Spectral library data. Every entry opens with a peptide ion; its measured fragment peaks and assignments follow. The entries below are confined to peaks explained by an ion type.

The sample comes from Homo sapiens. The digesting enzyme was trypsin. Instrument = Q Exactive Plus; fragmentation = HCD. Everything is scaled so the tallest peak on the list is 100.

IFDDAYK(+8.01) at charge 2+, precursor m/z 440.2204
120.0809 100 immonium F
136.0762 62 immonium Y
137.1165 19 y1-H2O
155.1269 31 y1
187.0714 7 internal DA
231.0604 10 internal DD
233.1657 30 a2
235.1092 17 internal AY
261.1574 6 b2
302.0993 32 internal DDA
318.1905 39 y2
378.1298 20 internal FDD
389.2303 15 y3
449.1667 21 internal FDDA
504.2541 22 y4
619.2806 46 y5
766.3476 78 y6
Posterior probability: 0.99

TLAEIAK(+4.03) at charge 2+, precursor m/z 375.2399
84.0444 6 immonium E-H2O
86.0965 22 immonium L/I
133.1274 7 y1-H2O
134.1117 3 y1-NH3
151.1381 10 y1
157.1337 2 internal LA-CO
173.0926 2 internal AE-CO
185.1284 4 internal LA
187.1442 100 a2
197.1283 2 b2-H2O
201.0871 12 internal AE
204.1641 3 y2-H2O
215.1391 12 b2
222.1751 20 y2
286.1761 3 b3
296.1603 1 internal LAE-H2O
314.1712 16 internal LAE
335.2593 11 y3
385.2078 4 internal AEIA
446.2901 2 y4-H2O
464.3013 6 y4
535.3392 48 y5
648.4232 8 y6
Posterior probability: 0.99

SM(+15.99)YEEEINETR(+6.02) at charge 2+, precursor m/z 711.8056
171.0765 21 b2-CH4SO
181.1396 8 y1
235.0748 70 b2
265.1183 4 internal YE-CO
282.1864 18 y2
293.1132 7 internal YE
334.1404 6 b3-CH4SO
398.1383 12 b3
411.2322 4 y3
422.1573 4 internal YEE
525.2721 19 y4
527.1821 4 b4
638.3558 19 y5
679.8116 10 p-CH4SO^2
767.4001 26 y6
878.4300 6 y7-H2O
896.4412 51 y7
1007.4801 8 y8-H2O
1025.4843 43 y8
1171.5171 4 y9-NH3
1188.5491 100 y9
Posterior probability: 0.90

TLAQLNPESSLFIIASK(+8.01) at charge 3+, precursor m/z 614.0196
155.1278 6 y1
185.1288 4 internal LA
187.1444 100 a2
199.1078 25 internal PE-CO
200.1031 35 internal AQ
212.1033 5 internal NP
215.1393 41 b2
224.1464 4 y2-H2O
227.1029 33 internal PE
228.1345 6 internal LN
233.1651 12 internal LF-CO
242.1588 19 y2
261.1599 16 internal LF
268.1666 5 b3-H2O
270.1450 5 internal SSL-H2O
286.1764 10 b3
288.1567 4 internal SSL
296.1245 7 internal PES-H2O
313.1943 32 y3
314.1357 8 internal PES
348.1926 6 internal SLF
356.1919 5 internal QLN
374.2451 8 internal LFI
414.2356 19 b4
426.2813 26 y4
435.2241 9 internal SSLF
445.2814 4 internal FIIA
461.2775 4 internal SLFI
509.3114 5 b5-H2O
510.2984 4 b5-NH3
527.3210 15 b5
539.3655 17 y5
591.3396 7 y11-H2O^2
600.3436 10 y11^2
623.3528 7 b6-H2O
624.3400 11 b6-NH3
641.3625 29 b6
686.4337 39 y6
799.5164 10 y7
886.5492 11 y8
973.5841 35 y9
1102.6273 6 y10
1199.6772 11 y11
Posterior probability: 0.99

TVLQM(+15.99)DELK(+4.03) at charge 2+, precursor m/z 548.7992
133.1275 2 y1-H2O
134.1116 2 y1-NH3
151.1381 5 y1
173.1287 100 a2
183.1130 2 b2-H2O
201.1234 35 b2
242.1505 6 internal LQ
263.0707 1 internal M(+15.99)D
264.2224 4 y2
314.2079 1 b3
374.1035 2 internal M(+15.99)DE-H2O
375.2554 1 y3-H2O
383.1927 1 y6-H2O^2
392.1122 3 internal M(+15.99)DE
392.1970 2 y6^2
393.2650 3 y3
448.7386 5 y7^2
504.2162 1 internal LQM(+15.99)D
508.2919 4 y4
520.1710 1 internal QM(+15.99)DE
591.3295 5 y5-CH4SO
655.3287 10 y5
719.3887 8 y6-CH4SO
765.3729 4 y6-H2O
766.3624 7 y6-NH3
783.3878 10 y6
832.4728 25 y7-CH4SO
896.4706 30 y7
Posterior probability: 0.99